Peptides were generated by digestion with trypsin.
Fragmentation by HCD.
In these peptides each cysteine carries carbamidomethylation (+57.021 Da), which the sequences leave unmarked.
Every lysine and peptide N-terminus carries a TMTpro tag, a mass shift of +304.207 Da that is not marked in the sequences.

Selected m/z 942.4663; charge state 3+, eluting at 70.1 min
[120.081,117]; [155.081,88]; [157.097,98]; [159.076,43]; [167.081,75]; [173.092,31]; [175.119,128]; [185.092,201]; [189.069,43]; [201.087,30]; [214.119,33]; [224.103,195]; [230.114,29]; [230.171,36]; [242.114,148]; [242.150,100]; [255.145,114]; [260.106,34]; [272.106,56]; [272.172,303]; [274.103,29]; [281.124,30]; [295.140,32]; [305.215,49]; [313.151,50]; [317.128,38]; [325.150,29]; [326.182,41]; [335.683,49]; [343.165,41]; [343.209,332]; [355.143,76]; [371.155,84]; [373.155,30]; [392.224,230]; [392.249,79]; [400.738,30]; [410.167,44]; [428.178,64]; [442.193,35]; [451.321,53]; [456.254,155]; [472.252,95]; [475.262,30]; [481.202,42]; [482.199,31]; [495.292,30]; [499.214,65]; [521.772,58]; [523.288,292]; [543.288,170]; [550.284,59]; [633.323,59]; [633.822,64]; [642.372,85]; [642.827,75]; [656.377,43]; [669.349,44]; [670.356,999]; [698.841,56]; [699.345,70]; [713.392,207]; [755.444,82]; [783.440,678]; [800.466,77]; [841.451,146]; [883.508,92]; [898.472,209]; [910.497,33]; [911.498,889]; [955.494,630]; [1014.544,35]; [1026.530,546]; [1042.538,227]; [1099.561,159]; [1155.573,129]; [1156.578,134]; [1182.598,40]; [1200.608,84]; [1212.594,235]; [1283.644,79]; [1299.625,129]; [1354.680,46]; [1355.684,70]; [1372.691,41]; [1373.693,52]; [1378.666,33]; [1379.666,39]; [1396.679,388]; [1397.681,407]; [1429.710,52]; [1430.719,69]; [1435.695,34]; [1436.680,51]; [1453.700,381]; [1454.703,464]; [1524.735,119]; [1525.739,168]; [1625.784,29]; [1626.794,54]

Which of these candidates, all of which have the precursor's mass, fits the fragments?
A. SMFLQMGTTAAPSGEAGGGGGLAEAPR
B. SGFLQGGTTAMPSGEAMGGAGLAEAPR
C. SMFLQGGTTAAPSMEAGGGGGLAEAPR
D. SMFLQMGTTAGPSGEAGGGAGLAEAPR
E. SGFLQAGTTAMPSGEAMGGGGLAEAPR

Option: D; peptide: SMFLQMGTTAGPSGEAGGGAGLAEAPR.

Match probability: 0.99
Assignments: 670.36 b_3; 911.50 b_5; 783.44 b_4; 955.49 y_11; 1026.53 y_12; 1454.70 y_17 M+1; 1397.68 y_16 M+1; 1396.68 y_16; 1453.70 y_17; 343.21 y_3; 272.17 y_2; 523.29 b_2; 1212.59 y_14; 1042.54 b_6; 898.47 y_10; 713.39 y_7; 185.09 PS internal; 224.10 GPS-H2O internal; 543.29 y_5; 1525.74 y_18 M+1; 1099.56 b_7; 242.11 GPS internal; 841.45 y_9; 1156.58 y_13 M+1; 1299.63 y_15; 1155.57 y_13; 175.12 y_1; 1524.74 y_18; 120.08 Imm-F; 255.15 y_2-NH3; 242.15 LQ internal; 157.10 PS-CO internal; 472.25 y_4; 883.51 a_5; 155.08 GP internal; 1200.61 b_8; 371.16 PSGE internal; 755.44 a_4; 1283.64 b_9-H2O; 392.25 b_1; 167.08 PS-H2O internal; 1355.68 b_10-H2O M+1; 699.35 y_16++ M+1; 1430.72 b_11 M+1; 499.21 PSGEAG internal; 698.84 y_16++; 1626.79 y_19 M+1; 1429.71 b_11; 1373.69 b_10 M+1; 1436.68 y_17-NH3; 313.15 AGPS internal; 305.22 tag ion; 1354.68 b_10-H2O; 159.08 GT internal; 189.07 MG internal; 656.38 y_6; 1372.69 b_10; 326.18 y_3-NH3; 1182.60 b_8-H2O; 1379.67 y_16-NH3; 317.13 QMG internal; 1014.54 a_6; 442.19 PSGEA internal; 260.11 QM internal; 1435.70 y_17-H2O; 1378.67 y_16-H2O; 173.09 TA internal; 495.29 a_2; 201.09 EA internal; 230.11 TAG internal; 274.10 SGE internal; 1625.78 y_19